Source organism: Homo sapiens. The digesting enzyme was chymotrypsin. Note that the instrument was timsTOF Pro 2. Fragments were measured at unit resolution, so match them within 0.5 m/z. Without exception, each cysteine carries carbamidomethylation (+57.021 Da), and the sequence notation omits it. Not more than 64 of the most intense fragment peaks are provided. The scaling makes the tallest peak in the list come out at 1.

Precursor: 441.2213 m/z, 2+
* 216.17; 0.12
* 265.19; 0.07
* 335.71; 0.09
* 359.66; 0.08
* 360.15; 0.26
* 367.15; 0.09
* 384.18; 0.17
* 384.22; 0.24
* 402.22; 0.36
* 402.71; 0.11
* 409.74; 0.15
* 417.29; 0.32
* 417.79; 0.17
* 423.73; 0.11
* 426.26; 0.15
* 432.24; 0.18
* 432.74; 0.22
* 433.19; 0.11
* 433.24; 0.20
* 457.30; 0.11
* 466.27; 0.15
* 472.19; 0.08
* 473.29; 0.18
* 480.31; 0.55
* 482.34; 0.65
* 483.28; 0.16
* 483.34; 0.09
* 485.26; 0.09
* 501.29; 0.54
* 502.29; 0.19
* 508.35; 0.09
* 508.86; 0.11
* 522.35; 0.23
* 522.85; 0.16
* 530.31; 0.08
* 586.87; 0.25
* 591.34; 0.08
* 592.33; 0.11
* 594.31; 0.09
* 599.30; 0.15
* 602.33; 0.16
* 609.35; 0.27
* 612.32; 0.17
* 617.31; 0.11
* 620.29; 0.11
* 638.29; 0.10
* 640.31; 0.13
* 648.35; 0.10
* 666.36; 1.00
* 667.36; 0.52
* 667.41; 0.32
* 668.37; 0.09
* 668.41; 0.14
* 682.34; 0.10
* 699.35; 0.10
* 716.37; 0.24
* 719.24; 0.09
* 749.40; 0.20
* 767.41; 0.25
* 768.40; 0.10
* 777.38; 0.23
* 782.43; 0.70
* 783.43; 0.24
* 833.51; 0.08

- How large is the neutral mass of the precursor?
  In daltons, 880.428, from (m/z − 1.00728) × 2.

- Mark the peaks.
  216.17 b2
265.19 y2
384.18 b4-H2O or y7²⁺
402.22 b4
432.24 p-H2O²⁺
472.19 b5-NH3
480.31 y4
591.34 y5-H2O
592.33 y5-NH3
599.30 b6-H2O
609.35 y5
617.31 b6
648.35 y6-H2O
666.36 y6
667.36 y6 isotope
699.35 b7-NH3
716.37 b7
749.40 y7-H2O
767.41 y7
768.40 y7 isotope

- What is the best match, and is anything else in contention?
  #1 NTGESKVF (firm)